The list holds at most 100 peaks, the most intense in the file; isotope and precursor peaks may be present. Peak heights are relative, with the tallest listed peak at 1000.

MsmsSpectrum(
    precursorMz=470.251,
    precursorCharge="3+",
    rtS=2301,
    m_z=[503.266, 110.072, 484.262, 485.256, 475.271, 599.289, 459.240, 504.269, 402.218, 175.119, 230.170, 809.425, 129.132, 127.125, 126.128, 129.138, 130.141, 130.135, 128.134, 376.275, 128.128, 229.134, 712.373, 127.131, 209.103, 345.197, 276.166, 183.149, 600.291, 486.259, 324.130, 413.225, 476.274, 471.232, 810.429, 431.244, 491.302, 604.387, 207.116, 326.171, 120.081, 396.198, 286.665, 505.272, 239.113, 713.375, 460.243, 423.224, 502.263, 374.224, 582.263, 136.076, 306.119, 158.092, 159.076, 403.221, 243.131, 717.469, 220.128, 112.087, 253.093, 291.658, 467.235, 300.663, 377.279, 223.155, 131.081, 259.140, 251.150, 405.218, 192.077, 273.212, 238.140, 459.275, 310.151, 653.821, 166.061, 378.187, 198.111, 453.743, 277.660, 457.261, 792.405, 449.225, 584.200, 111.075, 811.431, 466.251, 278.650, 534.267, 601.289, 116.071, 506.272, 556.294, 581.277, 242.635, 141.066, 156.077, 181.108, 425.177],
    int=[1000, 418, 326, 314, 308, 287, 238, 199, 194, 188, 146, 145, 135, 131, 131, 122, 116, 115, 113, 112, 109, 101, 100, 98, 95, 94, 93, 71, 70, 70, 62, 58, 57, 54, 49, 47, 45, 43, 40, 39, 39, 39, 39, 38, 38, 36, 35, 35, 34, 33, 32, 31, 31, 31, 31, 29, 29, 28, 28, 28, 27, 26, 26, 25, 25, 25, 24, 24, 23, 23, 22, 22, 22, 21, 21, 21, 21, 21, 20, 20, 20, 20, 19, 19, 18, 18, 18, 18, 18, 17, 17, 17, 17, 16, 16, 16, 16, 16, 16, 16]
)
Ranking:
1) (tmt)-DGTPPIDAHTR	0.99
Elemental formula: C57[13C]4H98N17[15N]O20; Bond coverage: 10 of 10; Source protein: Transforming growth factor-beta-induced protein ig-h3 (TGFBI, Q15582); Protein's organism: Homo sapiens; Measured neutral mass: 1407.731 Da; Residues whose order the peaks leave open: none
Peaks accounted for: 110.072 [Imm-H]; 111.075 [Imm-H M+1]; 112.087 [Imm-R-NH3]; 126.128 [reporter ion]; 127.125 [reporter ion]; 127.131 [reporter ion]; 128.128 [reporter ion]; 128.134 [reporter ion]; 129.132 [reporter ion]; 129.138 [reporter ion]; 130.135 [reporter ion]; 130.141 [reporter ion]; 131.081 [int(GT-CO)]; 141.066 [int(GT-H2O)]; 158.092 [y1-NH3]; 159.076 [int(GT)]; 175.119 [y1]; 181.108 [int(AH-CO)]; 198.111 [y3-H2O(2+)]; 207.116 [y3(2+)]; 209.103 [int(AH)]; 230.170 [tag ion]; 239.113 [int(HT)]; 242.635 [y4(2+)]; 259.140 [y2-NH3]; 276.166 [y2]; 310.151 [int(AHT)]; 324.130 [int(DAH)]; 326.171 [int(PID)]; 345.197 [b1]; 374.224 [a2]; 396.198 [y3-NH3]; 402.218 [b2]; 403.221 [b2 M+1]; 405.218 [y7(2+)]; 413.225 [y3]; 423.224 [int(PPID)]; 425.177 [int(DAHT)]; 453.743 [y8(2+)]; 466.251 [y4-H2O]; 467.235 [y4-NH3]; 475.271 [a3]; 476.274 [a3 M+1]; 484.262 [y4]; 485.256 [b3-H2O]; 486.259 [b3-H2O M+1]; 503.266 [b3]; 504.269 [b3 M+1]; 505.272 [b3 M+2]; 506.272 [b3 M+3]; 534.267 [int(PIDAH)]; 581.277 [y5-H2O]; 582.263 [y5-NH3]; 599.289 [y5]; 600.291 [y5 M+1]; 601.289 [y5 M+2]; 712.373 [y6]; 713.375 [y6 M+1]; 792.405 [y7-NH3]; 809.425 [y7]; 810.429 [y7 M+1]; 811.431 [y7 M+2]

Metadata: The sample derives from Homo sapiens. Cross-sectional case-control study comparing the corneal stroma proteome of eyes with low versus high myopia, using lenticules removed during small incision lenticule extraction surgery. Nine eyes per group were pooled into three mixtures per group, labelled with TMT and analysed together in one multiplex split into fractions; key proteins were validated by PRM. Experimental condition: run type: fraction series; material: corneal stroma tissue (surgical lenticule); clinical group: myopia; tmt channels: low myopia (3 pools) and high myopia (3 pools); fraction: fraction 2. Proteins were subjected to digestion with trypsin. The peptide ions were fragmented by HCD; the mass spectrometer was Q Exactive.